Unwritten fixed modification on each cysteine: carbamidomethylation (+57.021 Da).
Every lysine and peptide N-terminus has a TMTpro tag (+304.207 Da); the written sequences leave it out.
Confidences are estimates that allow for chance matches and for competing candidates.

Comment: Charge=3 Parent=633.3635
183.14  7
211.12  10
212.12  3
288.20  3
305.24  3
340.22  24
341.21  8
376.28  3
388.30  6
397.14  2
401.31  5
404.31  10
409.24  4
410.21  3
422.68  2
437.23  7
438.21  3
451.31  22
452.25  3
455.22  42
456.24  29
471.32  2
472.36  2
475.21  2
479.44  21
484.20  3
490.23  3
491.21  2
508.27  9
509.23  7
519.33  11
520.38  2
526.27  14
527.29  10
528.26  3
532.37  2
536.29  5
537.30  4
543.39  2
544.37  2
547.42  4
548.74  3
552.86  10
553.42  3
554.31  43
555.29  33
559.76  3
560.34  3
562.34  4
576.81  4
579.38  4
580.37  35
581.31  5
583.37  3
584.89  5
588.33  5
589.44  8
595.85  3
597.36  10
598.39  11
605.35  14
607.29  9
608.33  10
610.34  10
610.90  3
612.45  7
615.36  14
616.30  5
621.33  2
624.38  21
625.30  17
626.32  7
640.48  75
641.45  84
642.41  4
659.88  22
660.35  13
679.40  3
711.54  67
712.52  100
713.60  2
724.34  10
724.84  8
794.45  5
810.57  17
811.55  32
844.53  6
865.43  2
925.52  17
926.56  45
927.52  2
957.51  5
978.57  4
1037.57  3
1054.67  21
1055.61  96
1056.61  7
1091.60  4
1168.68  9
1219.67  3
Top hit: ELPAEIFDVEK
Probability: 0.90
PTMs: only the fixed ones | Molecular formula: C75[13C]14H142N14[15N]4O26 | Mass error: -0.4 ppm | Intensity explained: 16% | Cleavages seen: 7 of 10 | Source protein: Large ribosomal subunit protein uL4 (rplD, A0A291QEB1) | Location: 18-28 | Taxon: Streptomyces formicae | Precursor neutral mass: 1897.069 Da | Cleavage: one end was not made by the enzyme | Residues whose order the peaks leave open: E1-L2, P3-E5
Peaks accounted for: 340.22: y3²⁺ | 451.31: y1 | 452.25: y1 iso1 | 471.32: y5²⁺ | 479.44: b6²⁺ | 547.42: b2 | 552.86: b7²⁺ | 562.34: y2-H2O | 580.37: y2 | 581.31: y2 iso1 | 610.34: b8²⁺ | 659.88: b9²⁺ | 679.40: y3 | 794.45: y4 | 844.53: b5 | 957.51: b6 | 1054.67: y6 | 1219.67: b8

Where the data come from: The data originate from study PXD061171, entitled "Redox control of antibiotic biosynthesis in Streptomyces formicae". Species of origin: Streptomyces formicae. Experimental condition: material: whole-cell biomass; medium: SFM agar; time: 5 days growth. The peptides come from proteins digested with trypsin. Acquisition: CID on Orbitrap Eclipse. The fragment scans are low resolution (about ±0.5 m/z).